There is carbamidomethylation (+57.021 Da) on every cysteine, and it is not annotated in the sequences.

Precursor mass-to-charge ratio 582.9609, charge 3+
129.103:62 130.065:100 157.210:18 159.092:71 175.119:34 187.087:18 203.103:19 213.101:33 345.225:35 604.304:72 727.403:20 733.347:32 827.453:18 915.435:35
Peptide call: KLLDEAGWTEGSDGIR
P(correct): 90%
Competing matches: none in contention
Molecular formula: C75H119N21O27
Calculated monoisotopic mass: 1745.8584 Da
Intensity explained: 46%
Measured neutral mass: 1745.861 Da
Fragment ions: Imm-W 159.092; y1 175.119; y3 345.225; y6 604.304; b7 727.403; y7 733.347

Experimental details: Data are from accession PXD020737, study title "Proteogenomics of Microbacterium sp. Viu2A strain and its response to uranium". Origin (species): Microbacterium sp. Proteolytic enzyme: trypsin. For these measurements the instrument was Q Exactive HF.